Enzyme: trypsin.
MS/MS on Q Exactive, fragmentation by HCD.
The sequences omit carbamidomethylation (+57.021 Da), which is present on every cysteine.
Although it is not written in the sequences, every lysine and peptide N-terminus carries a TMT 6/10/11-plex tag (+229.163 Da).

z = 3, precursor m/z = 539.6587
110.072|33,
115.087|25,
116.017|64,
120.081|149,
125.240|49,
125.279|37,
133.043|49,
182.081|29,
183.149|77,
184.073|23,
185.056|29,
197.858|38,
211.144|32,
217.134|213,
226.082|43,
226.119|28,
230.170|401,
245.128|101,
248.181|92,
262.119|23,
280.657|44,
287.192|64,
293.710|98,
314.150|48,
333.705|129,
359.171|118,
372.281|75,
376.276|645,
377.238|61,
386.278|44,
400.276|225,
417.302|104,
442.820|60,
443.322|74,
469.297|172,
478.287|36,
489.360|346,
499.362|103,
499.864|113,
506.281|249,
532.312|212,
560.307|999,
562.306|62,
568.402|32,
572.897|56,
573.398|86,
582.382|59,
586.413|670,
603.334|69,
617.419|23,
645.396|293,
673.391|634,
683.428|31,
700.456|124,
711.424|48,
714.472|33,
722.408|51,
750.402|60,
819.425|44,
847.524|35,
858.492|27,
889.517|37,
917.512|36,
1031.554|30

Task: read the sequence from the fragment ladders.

Given a precursor m/z of 539.6587 and a charge of 3+, the neutral mass equals 1615.954 Da.

The y-ion series, read from the C-terminus, with a start of 19.018 (water plus a proton):
y1 376.276: +357.258 = K(+229.16)
y2 489.360: +113.084 = L/I
y3 586.413: +97.053 = P
y4 700.456: +114.043 = N
y5 847.524: +147.068 = F
Mass difference, last y ion to MH+: 769.44 = an unread stretch

b series from the N-terminal end, starting value H+ (1.007):
b1 287.192: +286.185 = G with the terminal +229.16
b2 400.276: +113.084 = L/I
b3 560.307: +160.031 = C(+57.02)
b4 673.391: +113.084 = L/I
b6 917.512: +244.121 = a gap that could be F + P, or L/I + M
b7 1031.554: +114.042 = N
From the end of the b ladder to the whole peptide (MH+, less water): 567.40 = an unread stretch

Between the cleavages of b 673.391 and y 847.524, by the precursor mass: 97.05 = P

The peptide matched here is GLCIPFNPLK; its mass is calculated as 1615.953 Da. The mass differences alone cannot distinguish L from I.

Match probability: 99%
What each peak is:
560.307	b3
586.413	y3
376.276	y1
673.391	b4
230.170	intact tag
489.360	y2
645.396	a4
400.276	b2
217.134	int PF-CO
532.312	a3
120.081	immonium F
700.456	y4
359.171	int PFN
245.128	int PF
293.710	y3^2
183.149	int IP-CO
372.281	a2
287.192	b1
133.043	immonium C(cam)
889.517	a6
917.512	b6
847.524	y5
211.144	int IP
568.402	y3-H2O
683.428	y4-NH3
1031.554	b7
262.119	int FN